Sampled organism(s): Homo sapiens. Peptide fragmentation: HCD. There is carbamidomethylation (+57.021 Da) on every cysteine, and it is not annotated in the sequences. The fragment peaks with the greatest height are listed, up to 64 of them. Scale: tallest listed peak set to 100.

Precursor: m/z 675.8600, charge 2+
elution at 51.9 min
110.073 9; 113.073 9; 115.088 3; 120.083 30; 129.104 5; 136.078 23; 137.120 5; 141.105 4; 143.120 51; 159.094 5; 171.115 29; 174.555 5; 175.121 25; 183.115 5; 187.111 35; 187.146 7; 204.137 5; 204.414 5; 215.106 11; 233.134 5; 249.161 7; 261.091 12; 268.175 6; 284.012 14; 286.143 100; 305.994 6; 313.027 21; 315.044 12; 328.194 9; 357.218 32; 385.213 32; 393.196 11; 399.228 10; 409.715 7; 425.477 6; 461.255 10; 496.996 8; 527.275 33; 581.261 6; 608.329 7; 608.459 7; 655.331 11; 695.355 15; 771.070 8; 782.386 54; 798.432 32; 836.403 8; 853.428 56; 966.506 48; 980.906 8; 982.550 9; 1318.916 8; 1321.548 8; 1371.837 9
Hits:
1. AVDVIASSFGQTR | 99%
Modifications: none
Precursor error: +8.5 ppm
Bonds covered: 8 of 12
Protein match: Arginase-2, mitochondrial (ARG2, P78540)
Location: 315-327
Taxon: Homo sapiens
Residues the ladder does not order: A1-V2, S8-F9, G10-T12
Marked peaks:
  175.121 y1
  461.255 y4
  695.355 y6
  782.386 y7
  853.428 y8
  966.506 y9
  171.115 b2
  286.143 b3
  385.213 b4
  836.403 y8-NH3
  143.120 a2
  357.218 a4
  187.111 int. VD-CO
  215.106 int. VD
  399.228 int. DVIA
  120.083 immonium F